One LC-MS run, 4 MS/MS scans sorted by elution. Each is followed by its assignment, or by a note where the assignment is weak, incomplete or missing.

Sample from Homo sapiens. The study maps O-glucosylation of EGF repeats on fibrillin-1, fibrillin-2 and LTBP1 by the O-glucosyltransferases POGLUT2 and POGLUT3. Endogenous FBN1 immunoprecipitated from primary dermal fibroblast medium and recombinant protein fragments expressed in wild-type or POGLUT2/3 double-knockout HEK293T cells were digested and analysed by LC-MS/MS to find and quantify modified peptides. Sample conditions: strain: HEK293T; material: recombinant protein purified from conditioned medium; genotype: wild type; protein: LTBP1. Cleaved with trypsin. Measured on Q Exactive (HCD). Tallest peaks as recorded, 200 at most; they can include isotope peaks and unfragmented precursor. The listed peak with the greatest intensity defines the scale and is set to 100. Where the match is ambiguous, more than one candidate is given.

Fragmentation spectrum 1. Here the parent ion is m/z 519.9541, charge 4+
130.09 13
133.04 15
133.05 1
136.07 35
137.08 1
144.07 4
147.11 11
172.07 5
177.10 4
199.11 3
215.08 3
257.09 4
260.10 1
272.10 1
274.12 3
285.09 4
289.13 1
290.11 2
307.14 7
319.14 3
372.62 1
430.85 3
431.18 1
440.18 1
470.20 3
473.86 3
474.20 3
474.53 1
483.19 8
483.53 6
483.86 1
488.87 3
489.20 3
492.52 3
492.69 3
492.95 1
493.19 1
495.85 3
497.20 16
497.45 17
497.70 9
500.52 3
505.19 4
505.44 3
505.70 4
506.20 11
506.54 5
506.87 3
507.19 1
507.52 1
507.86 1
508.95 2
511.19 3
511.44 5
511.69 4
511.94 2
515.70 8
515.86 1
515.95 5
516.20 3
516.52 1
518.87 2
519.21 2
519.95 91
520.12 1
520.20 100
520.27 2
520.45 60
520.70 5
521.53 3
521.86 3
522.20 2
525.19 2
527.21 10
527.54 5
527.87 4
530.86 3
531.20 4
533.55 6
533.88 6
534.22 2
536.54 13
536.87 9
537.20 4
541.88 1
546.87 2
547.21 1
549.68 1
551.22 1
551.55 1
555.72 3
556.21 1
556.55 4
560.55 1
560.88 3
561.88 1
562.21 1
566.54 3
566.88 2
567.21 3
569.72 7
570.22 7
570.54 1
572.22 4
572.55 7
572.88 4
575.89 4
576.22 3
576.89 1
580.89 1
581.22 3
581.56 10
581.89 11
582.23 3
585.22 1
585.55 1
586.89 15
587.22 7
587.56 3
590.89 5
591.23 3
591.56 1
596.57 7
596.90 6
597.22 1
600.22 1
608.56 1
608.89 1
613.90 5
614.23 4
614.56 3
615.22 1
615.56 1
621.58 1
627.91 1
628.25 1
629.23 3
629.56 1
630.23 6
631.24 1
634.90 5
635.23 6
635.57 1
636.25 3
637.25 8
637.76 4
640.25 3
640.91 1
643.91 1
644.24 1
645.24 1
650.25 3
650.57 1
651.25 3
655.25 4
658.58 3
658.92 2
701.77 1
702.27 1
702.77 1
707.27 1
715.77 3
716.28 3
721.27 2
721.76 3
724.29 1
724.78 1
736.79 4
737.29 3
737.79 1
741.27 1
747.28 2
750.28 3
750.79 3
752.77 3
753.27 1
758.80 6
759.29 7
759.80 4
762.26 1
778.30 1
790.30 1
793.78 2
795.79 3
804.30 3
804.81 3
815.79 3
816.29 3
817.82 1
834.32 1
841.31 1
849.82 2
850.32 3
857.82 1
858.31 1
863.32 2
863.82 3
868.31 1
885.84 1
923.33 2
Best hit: NGFC[Carbamidomethyl]LNTRPGYEC[Carbamidomethyl]YC[Carbamidomethyl]K with a calcium ion in place of two protons (+37.947 Da) (unlocalised) 90%
Peak identities: 130.09 is y1-NH3; 133.04 is imm C(cam); 136.07 is imm Y; 137.08 is imm Y isotope; 144.07 is a2; 147.11 is y1; 172.07 is b2; 289.13 is y2-H2O; 290.11 is y2-NH3; 307.14 is y2; 319.14 is b3; 470.20 is y3; 495.85 is y11(3+); 515.70 is precursor-NH3(4+); 515.95 is precursor-NH3(4+) isotope; 519.95 is precursor(4+); 520.20 is precursor(4+) isotope; 520.45 is precursor(4+) 2nd isotope; 520.70 is precursor(4+) 3rd isotope; 533.55 is y12(3+); 533.88 is y12(3+) isotope; 534.22 is y12(3+) 2nd isotope; 586.89 is y13(3+); 587.22 is y13(3+) isotope; 587.56 is y13(3+) 2nd isotope; 630.23 is y4; 631.24 is y4 isotope; 715.77 is b12-NH3(2+); 716.28 is b12-NH3(2+) isotope; 724.29 is b12(2+); 724.78 is b12(2+) isotope; 795.79 is b13-NH3(2+); 804.30 is b13(2+); 804.81 is b13(2+) isotope; 885.84 is b14(2+)

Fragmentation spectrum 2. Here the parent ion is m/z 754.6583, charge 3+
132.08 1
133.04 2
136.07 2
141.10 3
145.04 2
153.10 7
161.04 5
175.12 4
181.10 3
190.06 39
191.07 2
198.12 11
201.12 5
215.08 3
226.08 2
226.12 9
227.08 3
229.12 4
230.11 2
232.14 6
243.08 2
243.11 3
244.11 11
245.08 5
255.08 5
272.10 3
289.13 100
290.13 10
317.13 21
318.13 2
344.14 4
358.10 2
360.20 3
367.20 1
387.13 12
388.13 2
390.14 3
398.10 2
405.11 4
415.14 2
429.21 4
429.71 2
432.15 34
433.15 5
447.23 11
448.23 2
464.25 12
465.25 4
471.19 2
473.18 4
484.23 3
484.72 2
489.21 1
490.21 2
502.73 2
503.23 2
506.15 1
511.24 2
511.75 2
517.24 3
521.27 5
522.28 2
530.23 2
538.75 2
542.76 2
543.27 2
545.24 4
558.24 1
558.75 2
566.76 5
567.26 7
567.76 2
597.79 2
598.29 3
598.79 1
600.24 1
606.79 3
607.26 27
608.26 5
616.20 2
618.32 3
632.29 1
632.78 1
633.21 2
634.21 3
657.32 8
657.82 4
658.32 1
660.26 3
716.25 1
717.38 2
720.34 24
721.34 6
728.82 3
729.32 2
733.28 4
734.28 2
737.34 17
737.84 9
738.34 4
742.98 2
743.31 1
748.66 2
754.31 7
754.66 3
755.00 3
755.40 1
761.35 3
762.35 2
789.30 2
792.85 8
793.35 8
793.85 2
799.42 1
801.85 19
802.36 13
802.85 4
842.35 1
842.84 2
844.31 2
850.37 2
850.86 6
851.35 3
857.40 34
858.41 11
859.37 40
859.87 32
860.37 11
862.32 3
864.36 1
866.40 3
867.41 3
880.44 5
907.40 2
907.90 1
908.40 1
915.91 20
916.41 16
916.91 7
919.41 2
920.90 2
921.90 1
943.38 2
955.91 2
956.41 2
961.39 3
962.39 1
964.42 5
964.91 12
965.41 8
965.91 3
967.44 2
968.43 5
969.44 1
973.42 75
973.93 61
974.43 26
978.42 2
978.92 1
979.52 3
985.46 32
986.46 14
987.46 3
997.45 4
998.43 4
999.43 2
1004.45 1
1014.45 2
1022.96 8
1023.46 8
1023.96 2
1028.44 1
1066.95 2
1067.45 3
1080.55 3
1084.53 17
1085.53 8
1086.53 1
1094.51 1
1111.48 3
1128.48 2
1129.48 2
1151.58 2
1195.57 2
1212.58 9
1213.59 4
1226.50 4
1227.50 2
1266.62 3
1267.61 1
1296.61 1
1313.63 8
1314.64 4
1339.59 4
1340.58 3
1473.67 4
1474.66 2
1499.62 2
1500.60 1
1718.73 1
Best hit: [Carbamidomethyl]-C[Carbamidomethyl]VDIDEC[Carbamidomethyl]TQVQHLC[Carbamidomethyl]SQGR 70%
Peak identities: 133.04 is imm C(cam); 175.12 is y1; 190.06 is a1; 191.07 is a1 isotope; 201.12 is DI-CO internal; 229.12 is DI internal; 230.11 is TQ internal; 232.14 is y2; 245.08 is DE internal; 289.13 is a2; 290.13 is a2 isotope; 317.13 is b2; 318.13 is b2 isotope; 344.14 is DID internal; 360.20 is y3; 390.14 is C[Carbamidomethyl]TQ internal; 405.11 is DEC[Carbamidomethyl] internal; 429.21 is y7(2+); 429.71 is y7(2+) isotope; 432.15 is b3; 433.15 is b3 isotope; 447.23 is y4; 448.23 is y4 isotope; 473.18 is DIDE internal; 484.23 is y8-H2O(2+); 484.72 is y8-NH3(2+); 489.21 is C[Carbamidomethyl]TQV internal; 506.15 is DEC[Carbamidomethyl]T internal; 517.24 is a4; 542.76 is y9(2+); 543.27 is y9(2+) isotope; 545.24 is b4; 597.79 is y10-H2O(2+); 598.29 is y10-H2O(2+) isotope; 598.79 is y10-H2O(2+) 2nd isotope; 606.79 is y10(2+); 607.26 is y5; 608.26 is y5 isotope; 657.32 is y11(2+); 657.82 is y11(2+) isotope; 658.32 is y11(2+) 2nd isotope; 660.26 is b5; 720.34 is y6; 721.34 is y6 isotope; 728.82 is y12-NH3(2+); 729.32 is y12-NH3(2+) isotope; 737.34 is y12(2+); 737.84 is y12(2+) isotope; 738.34 is y12(2+) 2nd isotope; 748.66 is precursor-H2O(3+); 754.66 is precursor(3+); 755.00 is precursor(3+) isotope; 789.30 is b6; 792.85 is y13-H2O(2+); 793.35 is y13-H2O(2+) isotope; 793.85 is y13-H2O(2+) 2nd isotope; 801.85 is y13(2+); 802.36 is y13(2+) isotope; 802.85 is y13(2+) 2nd isotope; 850.37 is y14-H2O(2+); 850.86 is y14-NH3(2+); 851.35 is y14-NH3(2+) isotope; 857.40 is y7; 858.41 is y7 isotope; 859.37 is y14(2+); 859.87 is y14(2+) isotope; 860.37 is y14(2+) 2nd isotope; 907.40 is y15-NH3(2+); 907.90 is y15-NH3(2+) isotope; 908.40 is y15-NH3(2+) 2nd isotope; 915.91 is y15(2+); 916.41 is y15(2+) isotope; 916.91 is y15(2+) 2nd isotope; 943.38 is b15-NH3(2+); 964.42 is y16-H2O(2+); 964.91 is y16-NH3(2+); 965.41 is y16-NH3(2+) isotope; 965.91 is y16-NH3(2+) 2nd isotope; 967.44 is y8-H2O; 968.43 is y8-NH3; 969.44 is y8-NH3 isotope; 973.42 is y16(2+); 973.93 is y16(2+) isotope; 974.43 is y16(2+) 2nd isotope; 985.46 is y8; 986.46 is y8 isotope; 987.46 is y8 2nd isotope; 1014.45 is y17-NH3(2+); 1022.96 is y17(2+); 1023.46 is y17(2+) isotope; 1023.96 is y17(2+) 2nd isotope; 1084.53 is y9; 1085.53 is y9 isotope; 1086.53 is y9 2nd isotope; 1212.58 is y10; 1213.59 is y10 isotope; 1296.61 is y11-NH3; 1313.63 is y11; 1314.64 is y11 isotope; 1473.67 is y12

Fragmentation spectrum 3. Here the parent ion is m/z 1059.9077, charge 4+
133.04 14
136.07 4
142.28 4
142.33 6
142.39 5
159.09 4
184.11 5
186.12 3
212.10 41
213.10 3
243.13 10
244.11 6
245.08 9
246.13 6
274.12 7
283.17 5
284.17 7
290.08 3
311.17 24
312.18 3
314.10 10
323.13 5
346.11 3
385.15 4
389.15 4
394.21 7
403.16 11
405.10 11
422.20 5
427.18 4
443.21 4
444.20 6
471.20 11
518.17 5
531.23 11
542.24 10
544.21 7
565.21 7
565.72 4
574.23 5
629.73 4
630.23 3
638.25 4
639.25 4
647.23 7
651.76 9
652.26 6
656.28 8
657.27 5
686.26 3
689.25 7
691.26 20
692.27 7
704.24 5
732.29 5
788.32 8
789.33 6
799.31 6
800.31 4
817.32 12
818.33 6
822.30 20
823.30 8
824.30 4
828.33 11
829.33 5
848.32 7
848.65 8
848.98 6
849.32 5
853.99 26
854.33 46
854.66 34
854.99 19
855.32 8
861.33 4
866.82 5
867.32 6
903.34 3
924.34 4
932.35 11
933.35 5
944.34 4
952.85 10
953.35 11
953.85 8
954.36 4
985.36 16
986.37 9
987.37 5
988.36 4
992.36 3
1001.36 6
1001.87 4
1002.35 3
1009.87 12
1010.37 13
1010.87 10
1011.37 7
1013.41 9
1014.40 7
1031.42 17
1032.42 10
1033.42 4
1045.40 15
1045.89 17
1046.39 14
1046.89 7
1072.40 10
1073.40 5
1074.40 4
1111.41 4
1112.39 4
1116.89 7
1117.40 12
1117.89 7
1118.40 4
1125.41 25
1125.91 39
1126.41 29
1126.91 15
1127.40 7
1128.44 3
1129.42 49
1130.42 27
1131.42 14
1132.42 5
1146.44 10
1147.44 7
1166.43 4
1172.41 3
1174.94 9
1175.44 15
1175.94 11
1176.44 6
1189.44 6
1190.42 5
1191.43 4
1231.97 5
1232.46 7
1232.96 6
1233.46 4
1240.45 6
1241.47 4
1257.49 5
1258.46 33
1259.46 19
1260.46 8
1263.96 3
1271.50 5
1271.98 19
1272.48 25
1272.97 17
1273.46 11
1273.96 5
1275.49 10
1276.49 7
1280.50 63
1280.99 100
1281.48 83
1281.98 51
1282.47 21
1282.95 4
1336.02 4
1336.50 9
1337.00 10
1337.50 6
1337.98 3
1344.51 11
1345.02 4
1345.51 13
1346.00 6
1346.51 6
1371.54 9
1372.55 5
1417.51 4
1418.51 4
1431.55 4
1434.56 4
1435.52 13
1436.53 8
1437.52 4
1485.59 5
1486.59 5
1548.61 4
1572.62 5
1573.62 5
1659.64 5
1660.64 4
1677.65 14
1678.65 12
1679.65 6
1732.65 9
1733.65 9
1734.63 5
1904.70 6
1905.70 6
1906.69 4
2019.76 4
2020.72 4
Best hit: GWN[Deamidated]GQC[Carbamidomethyl]LDVDEC[Carbamidomethyl]LEPNVC[Carbamidomethyl]ANGDC[Carbamidomethyl]SNLEGSYMC[Carbamidomethyl]SC[Carbamidomethyl]HK 95%
Elemental formula: C168H254N50O65S7
Peak identities: 133.04 is imm C(cam); 136.07 is imm Y; 159.09 is imm W; 184.11 is PN-CO internal; 212.10 is PN internal; 213.10 is PN internal isotope; 243.13 is LE internal; 244.11 is b2; 245.08 is DE internal; 246.13 is C[Carbamidomethyl]L-CO internal; 274.12 is C[Carbamidomethyl]L internal; 284.17 is y2; 290.08 is EC[Carbamidomethyl] internal; 311.17 is PNV internal; 312.18 is PNV internal isotope; 346.11 is GQC[Carbamidomethyl] internal; 385.15 is EC[Carbamidomethyl]L-H2O internal; 389.15 is C[Carbamidomethyl]LD internal; 403.16 is EC[Carbamidomethyl]L internal; 405.10 is DEC[Carbamidomethyl] internal; 427.18 is y3-NH3; 444.20 is y3; 471.20 is PNVC[Carbamidomethyl] internal; 531.23 is y4; 542.24 is PNVC[Carbamidomethyl]A internal; 544.21 is b5; 565.21 is y9(2+); 565.72 is y9(2+) isotope; 629.73 is y10(2+); 656.28 is PNVC[Carbamidomethyl]AN internal; 691.26 is y5; 692.27 is y5 isotope; 704.24 is b6; 789.33 is a7; 799.31 is b7-H2O; 800.31 is b7-H2O isotope; 817.32 is b7; 818.33 is b7 isotope; 822.30 is y6; 823.30 is y6 isotope; 824.30 is y6 2nd isotope; 853.99 is y22(3+); 854.33 is y22(3+) isotope; 854.66 is y22(3+) 2nd isotope; 854.99 is y22(3+) 3rd isotope; 866.82 is y14(2+); 867.32 is y14(2+) isotope; 924.34 is y15(2+); 932.35 is b8; 933.35 is b8 isotope; 944.34 is y16-NH3(2+); 952.85 is y16(2+); 953.35 is y16(2+) isotope; 953.85 is y16(2+) 2nd isotope; 954.36 is y16(2+) 3rd isotope; 985.36 is y7; 986.37 is y7 isotope; 987.37 is y7 2nd isotope; 1001.36 is y17-NH3(2+); 1009.87 is y17(2+); 1010.37 is y17(2+) isotope; 1010.87 is y17(2+) 2nd isotope; 1011.37 is y17(2+) 3rd isotope; 1013.41 is b9-H2O; 1031.42 is b9; 1032.42 is b9 isotope; 1033.42 is b9 2nd isotope; 1045.40 is y18(2+); 1045.89 is y18(2+) isotope; 1046.39 is y18(2+) 2nd isotope; 1046.89 is y18(2+) 3rd isotope; 1072.40 is y8; 1073.40 is y8 isotope; 1074.40 is y8 2nd isotope; 1111.41 is y9-H2O; 1112.39 is y9-NH3; 1116.89 is y19-NH3(2+); 1117.40 is y19-NH3(2+) isotope; 1117.89 is y19-NH3(2+) 2nd isotope; 1118.40 is y19-NH3(2+) 3rd isotope; 1125.41 is y19(2+); 1125.91 is y19(2+) isotope; 1126.41 is y19(2+) 2nd isotope; 1126.91 is y19(2+) 3rd isotope; 1128.44 is b10-H2O; 1129.42 is y9; 1130.42 is y9 isotope; 1131.42 is y9 2nd isotope; 1132.42 is y9 3rd isotope; 1146.44 is b10; 1147.44 is b10 isotope; 1166.43 is y20-NH3(2+); 1174.94 is y20(2+); 1175.44 is y20(2+) isotope; 1175.94 is y20(2+) 2nd isotope; 1176.44 is y20(2+) 3rd isotope; 1231.97 is y21(2+); 1232.46 is y21(2+) isotope; 1232.96 is y21(2+) 2nd isotope; 1233.46 is y21(2+) 3rd isotope; 1240.45 is y10-H2O; 1257.49 is b11-H2O; 1258.46 is y10; 1259.46 is y10 isotope; 1260.46 is y10 2nd isotope; 1271.98 is y22-NH3(2+); 1272.48 is y22-NH3(2+) isotope; 1272.97 is y22-NH3(2+) 2nd isotope; 1273.46 is y22-NH3(2+) 3rd isotope; 1275.49 is b11; 1276.49 is b11 isotope; 1280.50 is y22(2+); 1280.99 is y22(2+) isotope; 1281.48 is y22(2+) 2nd isotope; 1281.98 is y22(2+) 3rd isotope; 1336.02 is y23-H2O(2+); 1336.50 is y23-NH3(2+); 1337.00 is y23-NH3(2+) isotope; 1337.50 is y23-NH3(2+) 2nd isotope; 1371.54 is y11; 1372.55 is y11 isotope; 1417.51 is b12-H2O; 1418.51 is b12-H2O isotope; 1435.52 is b12; 1436.53 is b12 isotope; 1437.52 is b12 2nd isotope; 1485.59 is y12; 1486.59 is y12 isotope; 1548.61 is b13; 1572.62 is y13; 1573.62 is y13 isotope; 1659.64 is b14-H2O; 1660.64 is b14-H2O isotope; 1677.65 is b14; 1678.65 is b14 isotope; 1679.65 is b14 2nd isotope; 1732.65 is y14; 1733.65 is y14 isotope; 1904.70 is y16; 1905.70 is y16 isotope

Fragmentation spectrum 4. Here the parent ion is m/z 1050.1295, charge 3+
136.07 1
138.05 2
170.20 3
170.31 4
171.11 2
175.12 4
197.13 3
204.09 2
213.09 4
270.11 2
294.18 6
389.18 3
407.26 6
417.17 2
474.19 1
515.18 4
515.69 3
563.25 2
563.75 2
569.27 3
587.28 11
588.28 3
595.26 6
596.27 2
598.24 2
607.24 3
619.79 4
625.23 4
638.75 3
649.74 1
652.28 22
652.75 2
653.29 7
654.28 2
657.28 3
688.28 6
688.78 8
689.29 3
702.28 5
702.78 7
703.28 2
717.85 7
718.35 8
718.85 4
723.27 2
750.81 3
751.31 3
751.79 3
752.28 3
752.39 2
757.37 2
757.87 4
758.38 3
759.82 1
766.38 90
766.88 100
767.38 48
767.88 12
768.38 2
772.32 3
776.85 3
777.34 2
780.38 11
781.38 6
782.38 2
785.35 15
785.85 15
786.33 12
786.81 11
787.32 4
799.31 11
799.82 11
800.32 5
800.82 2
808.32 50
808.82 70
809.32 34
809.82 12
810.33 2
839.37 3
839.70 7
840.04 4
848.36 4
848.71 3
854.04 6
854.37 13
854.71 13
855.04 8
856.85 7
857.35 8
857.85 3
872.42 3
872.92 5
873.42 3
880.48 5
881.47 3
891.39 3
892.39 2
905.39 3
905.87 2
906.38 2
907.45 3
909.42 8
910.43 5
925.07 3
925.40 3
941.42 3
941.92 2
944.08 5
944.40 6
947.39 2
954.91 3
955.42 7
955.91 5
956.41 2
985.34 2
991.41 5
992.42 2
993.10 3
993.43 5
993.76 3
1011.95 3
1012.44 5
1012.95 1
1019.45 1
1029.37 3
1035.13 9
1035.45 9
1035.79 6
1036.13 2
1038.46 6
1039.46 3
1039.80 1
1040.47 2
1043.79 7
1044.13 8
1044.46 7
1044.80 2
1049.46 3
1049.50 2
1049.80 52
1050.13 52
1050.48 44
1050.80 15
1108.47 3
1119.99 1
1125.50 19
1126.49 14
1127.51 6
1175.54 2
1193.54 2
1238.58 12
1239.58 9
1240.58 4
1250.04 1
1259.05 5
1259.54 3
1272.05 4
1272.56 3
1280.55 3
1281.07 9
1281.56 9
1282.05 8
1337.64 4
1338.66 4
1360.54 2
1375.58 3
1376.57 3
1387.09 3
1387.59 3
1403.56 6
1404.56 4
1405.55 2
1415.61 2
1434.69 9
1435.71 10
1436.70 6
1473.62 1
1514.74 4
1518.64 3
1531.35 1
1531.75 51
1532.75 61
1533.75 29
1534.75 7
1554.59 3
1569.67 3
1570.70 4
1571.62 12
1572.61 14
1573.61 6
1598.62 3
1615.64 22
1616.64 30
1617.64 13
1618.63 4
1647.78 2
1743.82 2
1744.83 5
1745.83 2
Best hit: unidentified